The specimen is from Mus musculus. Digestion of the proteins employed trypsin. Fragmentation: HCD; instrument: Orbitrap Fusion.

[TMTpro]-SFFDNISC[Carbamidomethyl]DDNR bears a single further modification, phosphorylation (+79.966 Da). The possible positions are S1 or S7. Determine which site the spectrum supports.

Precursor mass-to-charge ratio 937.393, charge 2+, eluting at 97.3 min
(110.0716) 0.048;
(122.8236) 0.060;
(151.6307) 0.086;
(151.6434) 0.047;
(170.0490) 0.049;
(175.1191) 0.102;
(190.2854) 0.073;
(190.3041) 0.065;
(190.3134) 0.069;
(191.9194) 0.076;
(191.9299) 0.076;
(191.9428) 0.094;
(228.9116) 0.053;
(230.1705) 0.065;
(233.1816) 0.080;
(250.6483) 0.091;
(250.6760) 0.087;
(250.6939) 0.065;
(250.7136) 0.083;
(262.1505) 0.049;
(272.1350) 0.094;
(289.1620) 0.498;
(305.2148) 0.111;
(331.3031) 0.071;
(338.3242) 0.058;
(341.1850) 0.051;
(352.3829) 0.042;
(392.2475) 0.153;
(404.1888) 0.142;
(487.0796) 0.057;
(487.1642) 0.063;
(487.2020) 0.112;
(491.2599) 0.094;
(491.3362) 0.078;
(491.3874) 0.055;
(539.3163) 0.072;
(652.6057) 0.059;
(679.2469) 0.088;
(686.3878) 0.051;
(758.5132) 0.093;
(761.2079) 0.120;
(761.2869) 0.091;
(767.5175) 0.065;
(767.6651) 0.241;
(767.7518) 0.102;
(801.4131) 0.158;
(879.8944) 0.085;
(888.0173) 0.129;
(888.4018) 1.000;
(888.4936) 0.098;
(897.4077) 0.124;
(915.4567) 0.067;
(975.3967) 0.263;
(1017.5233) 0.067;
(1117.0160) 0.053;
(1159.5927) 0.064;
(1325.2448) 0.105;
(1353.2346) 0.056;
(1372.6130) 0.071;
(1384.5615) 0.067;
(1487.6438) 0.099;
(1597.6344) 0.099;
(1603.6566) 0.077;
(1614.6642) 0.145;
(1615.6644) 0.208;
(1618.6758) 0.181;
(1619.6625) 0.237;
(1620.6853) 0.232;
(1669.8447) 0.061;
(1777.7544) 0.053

With the modification on S7 there is a fit to b1 at 392.2475, b2 at 539.3163 and b4 at 801.4131; with it on S1 there is not. S7 carries the modification: [TMTpro]-SFFDNIS[Phospho]C[Carbamidomethyl]DDNR.

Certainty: 99%
Assignments: prec-98^2+ = 888.40 | y2 = 289.16 | y8-98 = 975.40 | b4 = 801.41 | b1 = 392.25 | y3 = 404.19 | whole tag = 305.21 | y1 = 175.12 | b10-98 = 1487.64 | y2-17 = 272.14 | y5 = 679.25 | b2 = 539.32 | b9-98 = 1372.61 | y11-98 = 1384.56 | b5 = 915.46 | b3 = 686.39